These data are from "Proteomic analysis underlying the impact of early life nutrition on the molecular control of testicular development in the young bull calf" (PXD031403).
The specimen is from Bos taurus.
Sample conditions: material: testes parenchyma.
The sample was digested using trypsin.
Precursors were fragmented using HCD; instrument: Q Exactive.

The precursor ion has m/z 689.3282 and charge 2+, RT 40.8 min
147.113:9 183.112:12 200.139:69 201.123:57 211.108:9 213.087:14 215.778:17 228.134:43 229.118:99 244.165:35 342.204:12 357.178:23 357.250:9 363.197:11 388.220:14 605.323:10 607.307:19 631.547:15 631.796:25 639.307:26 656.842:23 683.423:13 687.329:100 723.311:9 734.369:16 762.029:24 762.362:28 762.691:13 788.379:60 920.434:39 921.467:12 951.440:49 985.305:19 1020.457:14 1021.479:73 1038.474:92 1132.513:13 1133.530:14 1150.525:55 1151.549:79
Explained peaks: 363.197 [y3], 605.323 [y5], 734.369 [y6], 920.434 [y8], 1021.479 [y9], 1150.525 [y10], 228.134 [b2], 357.178 [b3], 1132.513 [y10-H2O], 211.108 [b2-NH3], 200.139 [a2]
Sequences that fit:
1. NLETGEEELTSR | 99%
Molecular formula: C55H92N16O25
Explained intensity: 28%
Bond coverage: 6 of 11
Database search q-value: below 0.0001
Species: Bos taurus
Observed mass: 1376.642 Da
Order not fixed by the main ion series: N1-L2, G5-E6, E8-L9, T10-R12